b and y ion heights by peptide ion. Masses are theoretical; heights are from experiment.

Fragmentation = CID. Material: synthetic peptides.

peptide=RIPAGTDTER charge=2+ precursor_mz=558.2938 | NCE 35
175.119	17	y1+
248.156	1	b5++
270.192	7	b2+
304.162	2	y2+
311.146	1	y5++
356.193	1	b7++
367.245	1	b3+
375.175	1	y7++
405.209	78	y3+
423.701	9	y8++
438.282	4	b4+
471.238	4	b9++
480.243	6	y9++
495.304	8	b5+
520.236	10	y4+
596.352	8	b6+
621.284	3	y5+
678.305	6	y6+
711.378	100	b7+
749.342	5	y7+
812.426	7	b8+
846.395	29	y8+
941.469	34	b9+
959.479	17	y9+

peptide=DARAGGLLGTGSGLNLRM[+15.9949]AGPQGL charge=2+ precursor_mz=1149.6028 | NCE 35
343.172	1	b3+
414.210	2	b4+
414.235	2	y4+
471.231	2	b5+
471.256	2	y5+
528.253	1	b6+
542.293	1	y6+
557.286	1	b13++
641.337	1	b7+
665.351	1	y13++
670.849	1	b15++
689.329	1	y7+
727.392	1	b16++
744.385	1	y15++
754.421	2	b8+
772.896	1	y16++
805.442	6	b17++
811.442	1	b9+
829.438	2	y17++
845.430	1	y8+
878.960	2	b18++
912.490	2	b10+
914.478	4	b19++
914.491	4	y19++
942.989	2	b20++
943.002	2	y20++
958.514	2	y9+
969.511	2	b11+
978.520	1	y21++
991.515	3	b21++
1055.545	3	b22++
1056.543	5	b12+
1056.571	5	y22++
1072.557	1	y10+
1084.055	13	b23++
1092.089	100	y23++
1113.565	3	b13+
1185.641	1	y11+
1226.649	2	b14+
1242.662	1	y12+
1329.694	1	y13+
1340.692	2	b15+
1386.716	2	y14+
1453.776	3	b16+
1487.763	1	y15+
1544.785	3	y16+
1609.877	1	b17+
1657.869	1	y17+
1756.912	1	b18+
1770.953	1	y18+
1884.971	1	b20+
1884.996	1	y20+
1956.033	1	y21+

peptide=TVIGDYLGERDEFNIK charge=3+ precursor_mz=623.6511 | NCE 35
201.123	28	b2+
260.197	1	y2+
261.158	1	y4++
314.207	8	b3+
371.229	1	b4+
374.240	1	y3+
383.193	1	y6++
461.243	1	y7++
486.256	2	b5+
521.308	2	y4+
525.764	1	y8++
552.788	1	b10++
554.275	4	y9++
610.817	5	y10++
649.319	1	b6+
650.351	1	y5+
674.823	1	b12++
748.357	1	b13++
749.862	12	y12++
762.403	2	b7+
765.378	1	y6+
778.373	100	y13++
805.378	1	b14++
819.425	1	b8+
884.449	4	y15++
921.479	1	y7+
948.467	1	b9+
1050.521	1	y8+
1104.568	1	b10+
1107.543	1	y9+

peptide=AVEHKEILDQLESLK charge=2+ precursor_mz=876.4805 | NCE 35
260.197	1	y2+
347.229	14	y3+
404.222	2	b7++
416.724	1	y7++
437.214	26	b4+
460.764	2	b8++
473.266	3	y8++
476.271	13	y4+
518.277	2	b9++
565.309	41	b5+
582.306	4	b10++
589.356	11	y5+
594.330	1	y10++
638.848	6	b11++
658.377	12	y11++
694.352	32	b6+
703.370	3	b12++
717.414	71	y6+
726.906	82	y12++
746.886	19	b13++
791.428	33	y13++
803.428	29	b14++
807.436	39	b7+
832.441	84	y7+
840.962	21	y14++
920.520	36	b8+
945.525	59	y8+
1035.547	84	b9+
1058.609	56	y9+
1163.605	13	b10+
1187.652	100	y10+
1276.690	13	b11+
1315.747	44	y11+
1405.732	21	b12+
1452.806	4	y12+
1492.764	6	b13+
1581.848	1	y13+
1605.848	6	b14+

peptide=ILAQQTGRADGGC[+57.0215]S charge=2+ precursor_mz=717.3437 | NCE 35
227.175	12	b2+
266.081	8	y2+
298.213	9	b3+
323.102	7	y3+
380.123	8	y4+
390.159	13	y8++
426.271	10	b4+
440.683	1	y9++
470.272	1	b9++
495.150	62	y5+
504.712	3	y10++
527.786	2	b10++
554.330	21	b5+
556.296	5	b11++
566.188	52	y6+
568.741	15	y11++
584.807	10	b12++
604.260	58	y12++
655.377	32	b6+
660.802	10	y13++
664.822	64	b13++
722.289	2	y7+
779.310	58	y8+
868.500	58	b8+
880.358	67	y9+
939.537	100	b9+
1008.416	36	y10+
1054.564	26	b10+
1111.585	27	b11+
1136.475	15	y11+
1168.607	14	b12+
1207.512	30	y12+
1320.596	1	y13+

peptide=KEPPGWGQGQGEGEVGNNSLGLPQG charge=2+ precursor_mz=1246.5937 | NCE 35
355.198	1	b3+
414.235	3	y4+
452.250	2	b4+
471.256	4	y5+
509.272	3	b5+
584.340	4	y6+
626.291	1	b12++
671.372	5	y7+
695.351	10	b6+
719.323	1	b14++
752.373	5	b7+
785.415	4	y8+
797.368	2	b16++
854.390	2	b17++
880.431	16	b8+
899.458	3	y9+
911.411	5	b18++
937.453	8	b9+
956.480	13	y10+
1011.469	14	b20++
1039.980	15	b21++
1055.548	12	y11+
1065.511	24	b10+
1096.522	100	b22++
1122.533	6	b11+
1145.048	8	b23++
1184.591	8	y12+
1209.078	44	b24++
1251.575	4	b12+
1308.597	5	b13+
1370.655	2	y14+
1427.676	16	y15+
1437.639	20	b14+
1536.708	49	b15+
1555.735	2	y16+
1593.729	8	b16+
1612.756	11	y17+
1707.772	9	b17+
1740.815	2	y18+
1797.836	10	y19+
1821.815	13	b18+
1908.847	7	b19+
1983.916	2	y20+

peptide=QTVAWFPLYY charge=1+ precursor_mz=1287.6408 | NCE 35
400.219	1	b4+
458.229	5	y3+
555.281	89	y4+
586.298	6	b5+
702.350	93	y5+
733.367	61	b6+
830.420	2	b7+
888.429	21	y6+
943.504	23	b8+
959.466	18	y7+
1058.535	4	y8+
1106.567	100	b9+
1159.582	1	y9+